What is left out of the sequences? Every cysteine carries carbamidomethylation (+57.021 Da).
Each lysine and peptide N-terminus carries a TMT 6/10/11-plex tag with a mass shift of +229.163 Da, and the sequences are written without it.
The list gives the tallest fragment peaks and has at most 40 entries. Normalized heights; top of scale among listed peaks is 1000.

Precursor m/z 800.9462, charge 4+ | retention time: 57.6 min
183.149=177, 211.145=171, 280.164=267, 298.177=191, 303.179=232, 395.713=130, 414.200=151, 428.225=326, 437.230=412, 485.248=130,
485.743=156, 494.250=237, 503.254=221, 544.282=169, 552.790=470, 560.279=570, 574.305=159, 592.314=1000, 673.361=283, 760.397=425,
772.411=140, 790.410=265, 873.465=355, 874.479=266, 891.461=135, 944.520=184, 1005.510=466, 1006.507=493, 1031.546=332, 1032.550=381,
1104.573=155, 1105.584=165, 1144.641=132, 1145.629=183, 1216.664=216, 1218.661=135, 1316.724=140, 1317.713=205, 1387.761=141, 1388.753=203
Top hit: SSTSPTTNVLLSPLSVATALSALSLGAEQR
Estimated confidence: 0.99
Calculated monoisotopic mass: 3199.7503 Da; Cleavages seen: 16 of 29; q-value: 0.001; Species: Homo sapiens; Measured neutral mass: 3199.756 Da; Order not fixed by the main ion series: S1-S4, P5-T6, L10-V16, T18-A19, A27-E28, Q29-R30
Marked peaks:
183.149,int. PL-CO
211.145,int. PL
280.164,int. LSP-H2O
298.177,int. LSP
303.179,y2
414.200,int. PTTN
485.248,y4-H2O
503.254,y4
560.279,y5
574.305,b4-H2O
592.314,b4
673.361,y6
760.397,y7
772.411,b6-H2O
790.410,b6
873.465,y8
891.461,b7
944.520,y9
1005.510,b8
1006.507,b8 M+1
1031.546,y10
1032.550,y10 M+1
1104.573,b9
1105.584,b9 M+1
1144.641,y11
1316.724,y13
1387.761,y14
1388.753,y14 M+1

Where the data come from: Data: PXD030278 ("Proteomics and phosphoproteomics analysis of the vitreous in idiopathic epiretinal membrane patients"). Species: Homo sapiens. Conditions of this sample: material: vitreous humor. Protease: trypsin. Fragmentation was carried out by HCD, with Orbitrap Exploris 480 as the instrument.